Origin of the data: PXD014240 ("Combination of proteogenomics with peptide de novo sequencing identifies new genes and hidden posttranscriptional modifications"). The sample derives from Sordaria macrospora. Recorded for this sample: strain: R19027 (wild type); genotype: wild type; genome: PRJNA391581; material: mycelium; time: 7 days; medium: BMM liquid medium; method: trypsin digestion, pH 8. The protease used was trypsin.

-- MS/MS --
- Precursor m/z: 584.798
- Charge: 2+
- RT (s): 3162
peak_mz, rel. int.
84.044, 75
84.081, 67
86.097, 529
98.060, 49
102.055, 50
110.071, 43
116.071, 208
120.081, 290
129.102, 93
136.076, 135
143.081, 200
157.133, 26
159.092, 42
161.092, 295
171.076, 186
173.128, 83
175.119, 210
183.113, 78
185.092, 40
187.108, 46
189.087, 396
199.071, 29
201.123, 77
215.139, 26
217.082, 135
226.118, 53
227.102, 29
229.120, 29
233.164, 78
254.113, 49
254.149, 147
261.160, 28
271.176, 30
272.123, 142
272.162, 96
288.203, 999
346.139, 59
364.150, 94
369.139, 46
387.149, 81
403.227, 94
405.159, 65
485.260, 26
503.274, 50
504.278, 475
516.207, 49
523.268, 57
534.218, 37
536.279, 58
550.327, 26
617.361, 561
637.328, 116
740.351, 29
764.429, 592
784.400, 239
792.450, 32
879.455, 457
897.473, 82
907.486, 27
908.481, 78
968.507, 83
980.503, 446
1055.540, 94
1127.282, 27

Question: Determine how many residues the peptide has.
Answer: A total of 10 residues.

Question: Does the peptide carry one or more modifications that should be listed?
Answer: No reportable modification.

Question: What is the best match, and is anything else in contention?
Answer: STTDFITDLR 0.99

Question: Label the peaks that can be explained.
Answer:
- 288.203: y2
- 764.429: y6
- 617.361: y5
- 86.097: Imm-L/I
- 504.278: y4
- 879.455: y7
- 980.503: y8
- 189.087: b2
- 161.092: a2
- 120.081: Imm-F
- 175.119: y1
- 171.076: b2-H2O
- 272.123: b3-H2O
- 217.082: internal TD
- 364.150: internal TDF
- 403.227: y3
- 387.149: b4-H2O
- 233.164: internal FI-CO
- 201.123: internal DL-CO
- 405.159: b4
- 346.139: internal TDF-H2O
- 534.218: b5-H2O
- 271.176: y2-NH3
- 229.120: internal DL
- 199.071: internal TD-H2O
- 261.160: internal FI
- 215.139: internal IT

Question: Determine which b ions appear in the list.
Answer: b2 and b4.

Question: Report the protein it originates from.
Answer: glucokinase (SMACR_01265, A0A8S8ZXR2), residues 702 to 711.